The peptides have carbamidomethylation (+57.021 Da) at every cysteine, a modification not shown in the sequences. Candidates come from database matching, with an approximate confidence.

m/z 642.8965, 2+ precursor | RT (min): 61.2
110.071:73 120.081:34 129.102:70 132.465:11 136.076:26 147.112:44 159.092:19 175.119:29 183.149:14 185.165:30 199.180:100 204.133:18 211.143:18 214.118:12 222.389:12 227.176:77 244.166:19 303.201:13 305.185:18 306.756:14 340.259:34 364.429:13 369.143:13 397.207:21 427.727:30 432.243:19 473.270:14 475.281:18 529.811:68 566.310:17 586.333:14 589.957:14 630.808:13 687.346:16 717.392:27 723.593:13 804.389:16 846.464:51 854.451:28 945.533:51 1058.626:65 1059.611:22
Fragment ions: 199.180 a2 | 227.176 b2 | 129.102 y1-H2O | 529.811 y10^2 | 1058.626 y10 | 846.464 y8 | 945.533 y9 | 147.112 y1 | 340.259 b3 | 204.133 y2 | 475.281 y5 | 305.185 y3 | 473.270 y9^2
Candidates, best first:
1. LILVDKQGLTGK [very high]
Modifications: none | Calculated monoisotopic mass: 1283.7813 Da | Mass error: -2.2 ppm | Matched intensity: 51% | Cleavages seen: 7 of 11 | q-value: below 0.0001 | Protein: Bacterial Pleckstrin homology domain-containing protein (BATR1942_03875, A0ABM5LV48) | Protein positions: 51-62 | Measured neutral mass: 1283.778 Da | Order not shown by the fragments: D5-Q7, G8-L9

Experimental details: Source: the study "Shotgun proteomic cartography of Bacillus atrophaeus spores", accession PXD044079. The biological material was derived from Bacillus atrophaeus ATCC 9372. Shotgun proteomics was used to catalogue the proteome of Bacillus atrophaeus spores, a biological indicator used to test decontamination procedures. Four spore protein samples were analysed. Sample details: strain: ATCC 9372; material: spores; extract: SDS-PAGE single band, trypsin digest. The sample was digested using trypsin. Which instrument? Q Exactive HF.